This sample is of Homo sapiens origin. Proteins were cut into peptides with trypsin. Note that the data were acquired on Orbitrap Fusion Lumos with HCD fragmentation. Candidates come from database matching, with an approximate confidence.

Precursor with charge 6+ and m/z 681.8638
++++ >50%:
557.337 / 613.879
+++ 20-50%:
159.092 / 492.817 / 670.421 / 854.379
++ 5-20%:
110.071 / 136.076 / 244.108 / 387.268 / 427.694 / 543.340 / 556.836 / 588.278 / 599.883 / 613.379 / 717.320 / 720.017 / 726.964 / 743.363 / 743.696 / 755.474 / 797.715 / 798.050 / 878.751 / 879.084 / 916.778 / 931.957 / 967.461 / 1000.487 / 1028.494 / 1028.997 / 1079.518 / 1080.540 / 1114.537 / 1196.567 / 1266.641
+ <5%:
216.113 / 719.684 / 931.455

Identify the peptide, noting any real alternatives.
(+229.16)-K(+229.16)VSPNELILGWYATGHDITEHSVLIHEYYSR (prob. 99%)

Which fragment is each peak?
Imm-H 110.071
Imm-Y 136.076
Imm-W 159.092
internal GW-CO 216.113
internal GW 244.108
b3²⁺ 387.268
y6²⁺ 427.694
b5²⁺ 492.817
b6²⁺ 557.337
y4 588.278
b7²⁺ 613.879
b8²⁺ 670.421
y5 717.320
y18³⁺ 719.684
y18³⁺ isotope 720.017
b9²⁺ 726.964
y19³⁺ 743.363
y19³⁺ isotope 743.696
b10²⁺ 755.474
y20³⁺ 797.715
y20³⁺ isotope 798.050
y6 854.379
y22³⁺ 878.751
y22³⁺ isotope 879.084
y15²⁺ 931.455
y15²⁺ isotope 931.957
y7 967.461
y17²⁺ 1028.494
y17²⁺ isotope 1028.997
y8 1080.540
y19²⁺ 1114.537
y10 1266.641

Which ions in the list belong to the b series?
b3, b5, b6, b7, b8, b9 and b10.

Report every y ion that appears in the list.
y4, y5, y6, y7, y8, y10, y15, y17, y18, y19, y20 and y22.

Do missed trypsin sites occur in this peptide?
The chain stayed uncut after K1, which makes 1.